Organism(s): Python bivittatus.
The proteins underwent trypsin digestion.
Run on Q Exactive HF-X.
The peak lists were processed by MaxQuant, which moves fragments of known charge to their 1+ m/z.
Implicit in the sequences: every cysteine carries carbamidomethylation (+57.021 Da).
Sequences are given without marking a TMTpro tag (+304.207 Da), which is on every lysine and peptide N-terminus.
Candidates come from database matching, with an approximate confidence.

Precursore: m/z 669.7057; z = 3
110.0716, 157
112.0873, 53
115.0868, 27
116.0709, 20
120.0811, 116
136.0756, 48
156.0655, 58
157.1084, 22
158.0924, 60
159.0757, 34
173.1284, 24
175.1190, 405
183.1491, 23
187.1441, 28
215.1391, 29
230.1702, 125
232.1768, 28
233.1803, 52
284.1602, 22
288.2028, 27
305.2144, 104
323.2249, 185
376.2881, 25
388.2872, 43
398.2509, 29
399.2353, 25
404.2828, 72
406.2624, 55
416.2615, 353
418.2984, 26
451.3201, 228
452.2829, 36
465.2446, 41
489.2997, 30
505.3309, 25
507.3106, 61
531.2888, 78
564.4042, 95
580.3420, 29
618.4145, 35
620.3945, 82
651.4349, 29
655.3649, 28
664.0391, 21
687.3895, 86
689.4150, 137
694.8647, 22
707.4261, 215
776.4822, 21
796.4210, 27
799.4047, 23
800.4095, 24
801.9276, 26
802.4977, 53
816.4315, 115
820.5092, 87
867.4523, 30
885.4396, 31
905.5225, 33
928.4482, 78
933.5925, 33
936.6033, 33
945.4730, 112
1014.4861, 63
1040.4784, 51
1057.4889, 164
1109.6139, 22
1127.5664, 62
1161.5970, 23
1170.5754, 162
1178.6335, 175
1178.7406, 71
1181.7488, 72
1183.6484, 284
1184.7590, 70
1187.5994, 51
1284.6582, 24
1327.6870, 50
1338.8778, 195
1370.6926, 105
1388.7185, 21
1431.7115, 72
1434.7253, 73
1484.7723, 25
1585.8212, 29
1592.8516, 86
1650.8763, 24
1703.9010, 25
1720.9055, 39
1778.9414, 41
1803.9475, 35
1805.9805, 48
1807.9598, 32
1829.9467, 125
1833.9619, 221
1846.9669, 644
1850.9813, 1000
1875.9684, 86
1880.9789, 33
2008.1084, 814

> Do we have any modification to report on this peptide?
None to report.

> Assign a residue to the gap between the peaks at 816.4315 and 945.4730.
For a gap of 129.0415, the match is glutamate (E), with residue mass 129.0426.

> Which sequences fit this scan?
TTLSIIEEERDQLR
Reliability: 99%
Close rivals: none

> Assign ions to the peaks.
175.12 [y1+], 288.20 [y2+], 416.26 [y3+], 531.29 [y4+], 687.39 [y5+], 816.43 [y6+], 945.47 [y7+], 1187.60 [y9+], 406.26 [b1+], 507.31 [b2+], 620.39 [b3+], 707.43 [b4+], 820.51 [b5+], 933.59 [b6+], 796.42 [b11++], 157.11 [y1-H2O+], 158.09 [y1-NH3+], 398.25 [y3-H2O+], 399.24 [y3-NH3+], 799.40 [y6-NH3+], 928.45 [y7-NH3+], 1057.49 [y8-NH3+], 1170.58 [y9-NH3+], 1370.69 [y11-NH3+], 489.30 [b2-H2O+], 689.42 [b4-H2O+], 802.50 [b5-H2O+], 112.09 [immonium R-NH3], 305.21 [tag ion]

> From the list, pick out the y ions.
y1, y2, y3, y4, y5, y6, y7 and y9.

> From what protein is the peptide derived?
Transport and Golgi organization protein 1 homolog (MIA3, A0A9F2R1S2), residues 1511 to 1524.

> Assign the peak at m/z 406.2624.
The ion at m/z 406.2624 is b1+, corresponding to the first residue (T), charge 1+.

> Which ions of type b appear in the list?
b1, b2, b3, b4, b5, b6 and b11.